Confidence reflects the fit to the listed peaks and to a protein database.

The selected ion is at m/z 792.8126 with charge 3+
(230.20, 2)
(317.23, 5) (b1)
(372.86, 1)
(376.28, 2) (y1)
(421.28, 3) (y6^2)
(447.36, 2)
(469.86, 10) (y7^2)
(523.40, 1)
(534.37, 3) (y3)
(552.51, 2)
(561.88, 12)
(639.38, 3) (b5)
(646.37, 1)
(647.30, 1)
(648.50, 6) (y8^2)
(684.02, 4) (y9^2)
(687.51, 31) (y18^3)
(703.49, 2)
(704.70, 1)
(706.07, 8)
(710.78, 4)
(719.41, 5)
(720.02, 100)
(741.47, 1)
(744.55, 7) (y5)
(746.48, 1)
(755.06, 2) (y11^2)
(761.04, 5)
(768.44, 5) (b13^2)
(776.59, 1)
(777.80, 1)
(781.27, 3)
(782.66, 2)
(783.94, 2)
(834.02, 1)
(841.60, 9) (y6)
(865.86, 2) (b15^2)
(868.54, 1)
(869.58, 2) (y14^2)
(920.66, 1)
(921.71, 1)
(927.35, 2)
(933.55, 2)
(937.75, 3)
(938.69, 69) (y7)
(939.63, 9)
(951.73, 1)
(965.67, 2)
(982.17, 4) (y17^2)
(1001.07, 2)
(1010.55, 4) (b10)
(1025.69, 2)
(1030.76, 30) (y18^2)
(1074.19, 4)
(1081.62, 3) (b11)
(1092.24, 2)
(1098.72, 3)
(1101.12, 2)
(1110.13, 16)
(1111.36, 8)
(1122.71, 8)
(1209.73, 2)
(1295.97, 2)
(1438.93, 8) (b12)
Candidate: (+229.16)-SPPGAAASAAAK(+229.16)PPPLSAK(+229.16)
Reliability: very high
Mods: a TMT 6/10/11-plex tag on the N-terminus, a TMT 6/10/11-plex tag on K12 and a TMT 6/10/11-plex tag on K19; Elemental formula: C99[13C]12H185N24[15N]3O29; Share of listed intensity explained: 48%; Backbone bonds with an ion: 12 of 18; Protein match: Interferon regulatory factor 2-binding protein 2 (IRF2BP2, Q7Z5L9); Observed mass: 2375.416 Da; Order not fixed by the main ion series: P3-A5, A6-S8, S17-A18

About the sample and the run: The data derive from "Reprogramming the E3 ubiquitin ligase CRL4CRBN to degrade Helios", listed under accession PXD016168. The sample derives from Homo sapiens. Sample conditions: run type: fraction series; strain: Jurkat; material: cells; health: T-cell acute lymphoblastic leukemia cell line; time: 4 hours; tmt channels: vehicle (DMSO) x3, ALV1 1 µM, ALV2 1 µM; fraction: 17. Proteins were cut into peptides with trypsin. These are CID spectra acquired on Orbitrap Fusion Lumos. Fragments were measured at unit resolution, so match them within 0.5 m/z.